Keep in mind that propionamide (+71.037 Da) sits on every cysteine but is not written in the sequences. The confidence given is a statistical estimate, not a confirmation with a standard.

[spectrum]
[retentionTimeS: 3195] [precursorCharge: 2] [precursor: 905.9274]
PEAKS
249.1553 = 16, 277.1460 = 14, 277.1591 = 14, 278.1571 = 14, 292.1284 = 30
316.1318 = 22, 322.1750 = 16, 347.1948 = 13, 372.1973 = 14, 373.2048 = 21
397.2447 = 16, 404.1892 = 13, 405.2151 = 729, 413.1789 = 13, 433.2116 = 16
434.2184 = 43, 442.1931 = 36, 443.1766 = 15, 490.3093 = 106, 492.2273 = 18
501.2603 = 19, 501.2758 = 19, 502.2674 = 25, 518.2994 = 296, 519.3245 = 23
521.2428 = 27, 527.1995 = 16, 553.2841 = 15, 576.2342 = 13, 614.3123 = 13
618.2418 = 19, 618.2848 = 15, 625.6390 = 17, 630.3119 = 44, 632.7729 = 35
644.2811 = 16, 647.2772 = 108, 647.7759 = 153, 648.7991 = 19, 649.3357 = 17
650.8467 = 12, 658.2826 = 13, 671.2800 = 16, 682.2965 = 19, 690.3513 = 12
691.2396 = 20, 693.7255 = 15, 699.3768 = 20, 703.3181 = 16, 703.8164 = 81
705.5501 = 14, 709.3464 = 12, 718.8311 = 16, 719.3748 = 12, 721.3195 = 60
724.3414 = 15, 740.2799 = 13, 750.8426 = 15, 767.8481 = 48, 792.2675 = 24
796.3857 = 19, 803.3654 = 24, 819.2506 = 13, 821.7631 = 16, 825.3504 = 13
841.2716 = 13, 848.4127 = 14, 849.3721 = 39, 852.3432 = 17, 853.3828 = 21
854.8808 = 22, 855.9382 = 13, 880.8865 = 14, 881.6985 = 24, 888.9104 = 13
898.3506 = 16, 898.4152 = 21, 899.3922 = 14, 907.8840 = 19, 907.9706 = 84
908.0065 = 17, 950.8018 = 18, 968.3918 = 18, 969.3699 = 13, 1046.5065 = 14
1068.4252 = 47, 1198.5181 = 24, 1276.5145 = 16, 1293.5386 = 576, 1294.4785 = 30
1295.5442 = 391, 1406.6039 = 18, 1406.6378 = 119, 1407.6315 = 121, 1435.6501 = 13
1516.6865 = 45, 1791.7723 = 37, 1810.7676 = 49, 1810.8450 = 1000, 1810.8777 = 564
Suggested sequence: LYQIPQTDMAECAEK (prob. 99%)
Mods: only the fixed ones
Elemental formula: C77H123N19O27S2
Theoretical neutral mass: 1809.8277 Da
Mass error: +6.9 ppm
Share of listed intensity explained: 59%
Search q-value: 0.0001
Species: Homo sapiens
Order taken from the database: P5-Q6, T7-D8, A10-E11, A13-K15
Interpreted peaks: a2 at 249.1553, b2 at 277.1591, y3 at 347.1948, b3 at 405.2151, int. PQTD at 442.1931, b4-NH3 at 501.2758, int. YQIP at 502.2674, b4 at 518.2994, y4 at 521.2428, y11(2+) at 647.2772, y11(2+)+i at 647.7759, y6-H2O at 703.3181, y12(2+) at 703.8164, y6 at 721.3195, y13(2+) at 767.8481, y14(2+) at 849.3721, y7 at 852.3432, y9 at 1068.4252, y11-NH3 at 1276.5145, y11 at 1293.5386, y12 at 1406.6378, y12+i at 1407.6315, y13-H2O at 1516.6865, parent at 1810.8450

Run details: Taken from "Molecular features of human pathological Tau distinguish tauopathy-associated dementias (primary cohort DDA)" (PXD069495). Biological source: Homo sapiens. Experimental condition: material: cerebral cortex; clinical group: chronic traumatic encephalopathy; extract: sarkosyl-insoluble fraction. Digestion of the proteins employed trypsin. The spectra were recorded on timsTOF Pro.